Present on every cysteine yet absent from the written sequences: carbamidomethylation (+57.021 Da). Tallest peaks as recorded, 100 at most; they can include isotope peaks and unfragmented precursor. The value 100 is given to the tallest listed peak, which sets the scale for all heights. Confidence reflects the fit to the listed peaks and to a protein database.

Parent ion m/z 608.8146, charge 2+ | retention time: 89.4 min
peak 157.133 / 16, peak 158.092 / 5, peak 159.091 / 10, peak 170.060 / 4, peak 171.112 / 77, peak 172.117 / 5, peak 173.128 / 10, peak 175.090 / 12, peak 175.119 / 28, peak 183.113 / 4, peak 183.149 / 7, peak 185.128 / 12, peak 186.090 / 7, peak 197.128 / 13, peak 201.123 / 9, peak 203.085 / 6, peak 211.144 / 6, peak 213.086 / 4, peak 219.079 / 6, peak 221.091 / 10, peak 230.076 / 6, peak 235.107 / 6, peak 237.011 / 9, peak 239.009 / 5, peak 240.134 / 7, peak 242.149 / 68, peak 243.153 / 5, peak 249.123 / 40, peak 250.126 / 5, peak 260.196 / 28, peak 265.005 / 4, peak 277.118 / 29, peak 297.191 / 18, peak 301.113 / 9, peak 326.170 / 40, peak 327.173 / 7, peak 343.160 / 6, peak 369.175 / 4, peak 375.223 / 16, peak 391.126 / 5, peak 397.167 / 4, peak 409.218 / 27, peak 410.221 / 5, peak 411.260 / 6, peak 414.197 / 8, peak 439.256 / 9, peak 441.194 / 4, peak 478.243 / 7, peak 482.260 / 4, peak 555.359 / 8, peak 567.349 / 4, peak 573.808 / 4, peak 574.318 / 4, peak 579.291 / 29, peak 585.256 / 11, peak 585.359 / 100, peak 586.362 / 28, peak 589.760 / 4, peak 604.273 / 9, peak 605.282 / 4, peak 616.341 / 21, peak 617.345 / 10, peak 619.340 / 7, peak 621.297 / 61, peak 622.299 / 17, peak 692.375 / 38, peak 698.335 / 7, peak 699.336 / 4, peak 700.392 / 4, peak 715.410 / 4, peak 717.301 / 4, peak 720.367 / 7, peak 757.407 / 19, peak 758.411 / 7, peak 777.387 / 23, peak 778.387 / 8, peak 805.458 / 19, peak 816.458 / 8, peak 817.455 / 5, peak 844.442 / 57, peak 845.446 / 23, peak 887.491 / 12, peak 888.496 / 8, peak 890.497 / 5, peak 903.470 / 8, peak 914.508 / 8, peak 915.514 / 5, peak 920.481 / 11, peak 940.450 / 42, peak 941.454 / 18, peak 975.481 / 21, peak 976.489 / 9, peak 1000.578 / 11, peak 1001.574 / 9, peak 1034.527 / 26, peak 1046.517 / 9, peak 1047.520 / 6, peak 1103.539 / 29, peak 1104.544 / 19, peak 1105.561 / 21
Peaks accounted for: y2 +LK (260.196), y3 +D (375.223), y5 +PL (585.359), y6 +D (700.392), y7 +G (757.407), y8 +S (844.442), y9 +M (975.481), y10 +A (1046.517), y11 +G (1103.539), b2 +IG (171.112), b3 +A (242.149), y5-H2O (567.349), DPL internal (326.170), MSGD internal (391.126), PLDL internal (439.256), b2 isotope (172.117), b3 isotope (243.153), DPL internal isotope (327.173), y5 isotope (586.362), y7 isotope (758.411), y8 isotope (845.446), y9 isotope (976.489), y10 isotope (1047.520), y11 isotope (1104.544)
Peptide call: IGAMSGDPLDLK
Confidence in the match: firm, 99%
PTMs: none
Formula: C52H89N13O18S
Precursor error: -1.9 ppm
Intensity explained: 40%
From protein: Microcystinase C (SPO1209, Q5LU49)
Organism: Ruegeria pomeroyi
Residues the ladder does not order: P8-L9, L11-K12
Probably mixed in: FEYGVPDSFR (2+, m/z 608.78): y1 (175.119), b2 (277.118), y3 (409.218), y5 (621.297), y6 (720.367), y7 (777.387), y8 (940.450)

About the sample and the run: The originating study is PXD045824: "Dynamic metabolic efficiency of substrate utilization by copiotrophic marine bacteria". Species listed for the study: Alteromonas macleodii and Ruegeria pomeroyi DSS-3. Experimental condition: strain: DSS-3; material: cells; medium: acetate. Protease used: trypsin. Recorded on Orbitrap Fusion.